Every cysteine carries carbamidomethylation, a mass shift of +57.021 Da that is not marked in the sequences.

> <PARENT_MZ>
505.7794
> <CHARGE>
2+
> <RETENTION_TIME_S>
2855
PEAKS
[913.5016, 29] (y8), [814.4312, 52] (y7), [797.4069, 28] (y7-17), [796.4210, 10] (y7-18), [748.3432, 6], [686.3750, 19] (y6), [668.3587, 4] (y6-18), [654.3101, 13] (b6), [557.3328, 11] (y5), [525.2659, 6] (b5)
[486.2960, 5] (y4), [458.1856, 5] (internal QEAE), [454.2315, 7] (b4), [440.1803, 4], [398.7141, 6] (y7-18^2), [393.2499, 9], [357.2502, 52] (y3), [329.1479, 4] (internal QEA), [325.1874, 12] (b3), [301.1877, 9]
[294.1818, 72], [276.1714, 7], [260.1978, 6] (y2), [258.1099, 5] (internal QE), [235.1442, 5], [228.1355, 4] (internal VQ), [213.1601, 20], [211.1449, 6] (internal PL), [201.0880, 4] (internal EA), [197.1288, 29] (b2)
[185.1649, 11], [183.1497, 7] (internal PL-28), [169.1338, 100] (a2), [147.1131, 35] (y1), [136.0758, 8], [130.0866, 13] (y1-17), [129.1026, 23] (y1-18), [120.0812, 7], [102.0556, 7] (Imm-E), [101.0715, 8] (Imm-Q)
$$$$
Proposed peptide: PVQEAEPLK [99%]
Modifications: none | Formula: C45H75N11O15 | Theoretical neutral mass: 1009.5444 Da | Explained intensity: 76% | Bonds covered: 8 of 8 | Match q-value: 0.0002 | Source protein: MYB binding protein 1a (MYBBP1A, A0A8V1AI99) | Position in protein: 1161-1169 | Order taken from the database: none

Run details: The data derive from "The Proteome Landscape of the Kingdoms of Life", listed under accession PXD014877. Conditions of this sample: organism: Gallus gallus; fraction: high-pH fraction 7. The protease here was trypsin. Instrument used: Q Exactive. Fragmentation used: HCD.